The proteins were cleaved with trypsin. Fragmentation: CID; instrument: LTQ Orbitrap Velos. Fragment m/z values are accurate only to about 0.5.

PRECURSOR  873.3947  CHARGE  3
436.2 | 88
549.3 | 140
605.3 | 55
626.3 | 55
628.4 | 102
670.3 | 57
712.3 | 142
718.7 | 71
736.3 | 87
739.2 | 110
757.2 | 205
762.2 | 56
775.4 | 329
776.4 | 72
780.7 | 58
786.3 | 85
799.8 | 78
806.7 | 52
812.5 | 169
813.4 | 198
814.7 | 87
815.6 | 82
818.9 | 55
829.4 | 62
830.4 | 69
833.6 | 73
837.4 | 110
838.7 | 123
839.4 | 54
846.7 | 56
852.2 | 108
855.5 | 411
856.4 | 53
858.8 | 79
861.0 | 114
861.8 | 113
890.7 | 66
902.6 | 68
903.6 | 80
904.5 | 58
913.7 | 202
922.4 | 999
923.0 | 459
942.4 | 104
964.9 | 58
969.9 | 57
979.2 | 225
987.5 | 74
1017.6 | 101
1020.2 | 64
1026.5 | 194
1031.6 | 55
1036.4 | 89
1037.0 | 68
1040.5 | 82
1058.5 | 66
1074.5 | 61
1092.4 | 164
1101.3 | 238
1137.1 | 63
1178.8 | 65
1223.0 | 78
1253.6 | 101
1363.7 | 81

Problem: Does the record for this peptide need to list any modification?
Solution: Yes, it bears oxidation on M23.

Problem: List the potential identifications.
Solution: SSATAEDLPDASFAGQQETYLNM(+15.99)R 99%

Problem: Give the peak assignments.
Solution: y16++ 922.4 | b8+ 775.4 | y19++ 1101.3 | y17++ 979.2 | y6+ 813.4 | b20-H2O++ 1026.5 | y5+ 712.3 | y4+ 549.3 | y7+ 942.4 | y10++ 628.4 | y18++ 1036.4 | y3+ 436.2 | b11-H2O+ 1040.5 | b14+ 1363.7 | b18++ 903.6 | b10+ 987.5 | b8+ isotope 776.4 | b11+ 1058.5 | y17-H2O++ 969.9